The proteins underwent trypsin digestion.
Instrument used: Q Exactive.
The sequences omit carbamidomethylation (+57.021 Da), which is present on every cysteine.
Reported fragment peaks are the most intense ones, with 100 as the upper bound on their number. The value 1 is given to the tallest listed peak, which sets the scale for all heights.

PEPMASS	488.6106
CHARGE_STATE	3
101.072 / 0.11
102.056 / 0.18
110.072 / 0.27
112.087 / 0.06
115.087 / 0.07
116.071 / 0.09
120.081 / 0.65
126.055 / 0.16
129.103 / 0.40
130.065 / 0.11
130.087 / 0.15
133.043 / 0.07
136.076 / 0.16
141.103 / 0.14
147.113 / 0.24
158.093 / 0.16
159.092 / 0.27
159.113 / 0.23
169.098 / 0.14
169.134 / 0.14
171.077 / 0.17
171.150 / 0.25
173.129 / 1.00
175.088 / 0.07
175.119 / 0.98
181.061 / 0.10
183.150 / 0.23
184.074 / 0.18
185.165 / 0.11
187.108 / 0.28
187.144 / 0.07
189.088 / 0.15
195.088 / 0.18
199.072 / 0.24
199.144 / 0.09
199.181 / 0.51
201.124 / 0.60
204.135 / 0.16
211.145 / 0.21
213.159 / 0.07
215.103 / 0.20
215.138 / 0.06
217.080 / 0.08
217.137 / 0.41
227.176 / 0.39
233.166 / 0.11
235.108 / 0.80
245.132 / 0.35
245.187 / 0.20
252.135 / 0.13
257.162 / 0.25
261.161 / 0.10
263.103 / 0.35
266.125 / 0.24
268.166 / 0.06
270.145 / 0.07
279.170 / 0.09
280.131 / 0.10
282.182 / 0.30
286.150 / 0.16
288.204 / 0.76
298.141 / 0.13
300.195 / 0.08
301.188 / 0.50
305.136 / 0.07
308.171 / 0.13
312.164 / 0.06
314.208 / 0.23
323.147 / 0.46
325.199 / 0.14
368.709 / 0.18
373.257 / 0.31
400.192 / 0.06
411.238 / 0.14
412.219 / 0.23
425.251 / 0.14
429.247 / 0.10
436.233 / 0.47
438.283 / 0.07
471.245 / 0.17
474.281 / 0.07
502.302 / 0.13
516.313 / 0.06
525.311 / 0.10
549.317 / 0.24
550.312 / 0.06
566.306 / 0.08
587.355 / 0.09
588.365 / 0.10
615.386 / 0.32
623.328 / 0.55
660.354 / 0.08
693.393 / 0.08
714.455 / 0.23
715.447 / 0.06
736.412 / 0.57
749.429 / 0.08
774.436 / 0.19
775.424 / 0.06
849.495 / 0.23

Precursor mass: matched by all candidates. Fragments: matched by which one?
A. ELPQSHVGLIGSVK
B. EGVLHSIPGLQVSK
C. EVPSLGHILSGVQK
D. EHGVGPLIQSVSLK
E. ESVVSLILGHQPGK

Result: E, ESVVSLILGHQPGK.

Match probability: 99%
Peak assignments: immonium Q at 101.072; a1 at 102.056; immonium H at 110.072; y1-H2O at 129.103; y1-NH3 at 130.087; y1 at 147.113; y2-NH3 at 187.108; a2 at 189.088; b2-H2O at 199.072; y2 at 204.135; b2 at 217.080; int VSL-H2O at 282.182; b3-H2O at 298.141; int VSL at 300.195; y3 at 301.188; int LGH at 308.171; y6 2+ at 312.164; int SLI at 314.208; int GHQ at 323.147; y7 2+ at 368.709; y4-H2O at 411.238; y4-NH3 at 412.219; y8 2+ at 425.251; y4 at 429.247; int LGHQ at 436.233; y10 2+ at 525.311; y5 at 566.306; y6 at 623.328; y7 at 736.412; y8 at 849.495